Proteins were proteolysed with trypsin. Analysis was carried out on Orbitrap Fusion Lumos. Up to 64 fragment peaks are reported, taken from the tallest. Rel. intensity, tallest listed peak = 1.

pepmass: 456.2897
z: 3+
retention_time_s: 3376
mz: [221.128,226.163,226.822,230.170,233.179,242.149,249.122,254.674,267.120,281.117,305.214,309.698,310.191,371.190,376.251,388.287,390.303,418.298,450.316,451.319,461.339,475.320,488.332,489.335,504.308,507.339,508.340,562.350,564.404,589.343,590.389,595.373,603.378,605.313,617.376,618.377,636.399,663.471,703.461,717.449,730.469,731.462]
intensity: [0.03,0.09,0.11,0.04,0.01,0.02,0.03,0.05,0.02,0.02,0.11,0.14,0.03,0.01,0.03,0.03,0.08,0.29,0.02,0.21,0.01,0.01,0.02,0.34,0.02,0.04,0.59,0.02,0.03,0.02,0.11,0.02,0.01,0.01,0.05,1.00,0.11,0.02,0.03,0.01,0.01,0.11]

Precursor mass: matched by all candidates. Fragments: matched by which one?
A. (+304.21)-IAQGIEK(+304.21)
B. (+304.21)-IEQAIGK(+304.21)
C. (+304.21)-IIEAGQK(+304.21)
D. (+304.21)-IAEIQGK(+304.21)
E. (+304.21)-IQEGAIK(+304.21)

(+304.21)-IAEIQGK(+304.21) (D). b and y ions matched to peaks: 4 for A, 5 for B, 5 for C, 9 for D and 4 for E.

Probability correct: 0.95
Marked peaks: {"618.377": "b3", "508.340": "y2", "489.335": "b2", "418.298": "b1", "451.319": "y1", "731.462": "b4", "636.399": "y3", "305.214": "cleaved tag", "226.163": "y1 2+", "390.303": "a1", "254.674": "y2 2+", "310.191": "y3-NH3 2+", "242.149": "internal-IQ", "461.339": "a2", "371.190": "internal-EIQ"}